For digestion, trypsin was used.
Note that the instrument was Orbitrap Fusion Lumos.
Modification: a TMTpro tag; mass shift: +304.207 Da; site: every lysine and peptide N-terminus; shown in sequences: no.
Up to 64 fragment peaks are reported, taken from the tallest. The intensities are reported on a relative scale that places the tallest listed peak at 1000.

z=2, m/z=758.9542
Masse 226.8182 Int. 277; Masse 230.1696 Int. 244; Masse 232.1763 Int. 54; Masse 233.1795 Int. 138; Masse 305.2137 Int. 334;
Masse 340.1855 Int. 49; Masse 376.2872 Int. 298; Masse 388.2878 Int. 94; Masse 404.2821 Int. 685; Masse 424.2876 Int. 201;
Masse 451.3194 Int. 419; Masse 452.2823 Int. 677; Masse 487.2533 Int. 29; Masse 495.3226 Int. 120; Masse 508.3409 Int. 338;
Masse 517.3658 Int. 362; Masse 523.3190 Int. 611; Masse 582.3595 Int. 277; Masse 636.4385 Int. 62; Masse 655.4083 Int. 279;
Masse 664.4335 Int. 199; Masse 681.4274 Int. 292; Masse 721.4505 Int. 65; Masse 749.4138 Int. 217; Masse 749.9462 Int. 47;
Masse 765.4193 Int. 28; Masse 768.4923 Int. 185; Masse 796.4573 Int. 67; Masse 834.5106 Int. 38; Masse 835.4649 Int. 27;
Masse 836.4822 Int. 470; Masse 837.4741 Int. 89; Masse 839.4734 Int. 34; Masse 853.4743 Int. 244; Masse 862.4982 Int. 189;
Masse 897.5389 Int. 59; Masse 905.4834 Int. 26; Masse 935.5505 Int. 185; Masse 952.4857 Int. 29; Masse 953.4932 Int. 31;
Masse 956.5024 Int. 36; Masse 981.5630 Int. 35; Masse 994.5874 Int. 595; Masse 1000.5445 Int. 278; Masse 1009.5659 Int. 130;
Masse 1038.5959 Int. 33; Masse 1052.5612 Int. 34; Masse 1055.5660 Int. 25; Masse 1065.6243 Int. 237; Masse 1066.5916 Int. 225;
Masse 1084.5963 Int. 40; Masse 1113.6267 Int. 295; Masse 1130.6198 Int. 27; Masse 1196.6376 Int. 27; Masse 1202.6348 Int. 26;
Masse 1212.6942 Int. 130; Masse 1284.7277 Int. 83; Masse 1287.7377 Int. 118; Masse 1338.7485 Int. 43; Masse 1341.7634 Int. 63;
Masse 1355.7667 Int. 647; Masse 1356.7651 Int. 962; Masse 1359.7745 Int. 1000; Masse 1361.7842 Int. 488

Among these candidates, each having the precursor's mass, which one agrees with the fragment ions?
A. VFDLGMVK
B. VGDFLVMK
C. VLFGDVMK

Answer: C

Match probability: 99%
Identified fragments: 451.32: y1+; 582.36: y2+; 681.43: y3+; 796.46: y4+; 853.47: y5+; 1000.54: y6+; 1113.63: y7+; 404.28: b1+; 517.37: b2+; 664.43: b3+; 721.45: b4+; 836.48: b5+; 935.55: b6+; 1066.59: b7+; 835.46: y5-H2O+; 376.29: a1+; 636.44: a3+; 1038.60: a7+; 749.95: parent-H2O++; 305.21: tag ion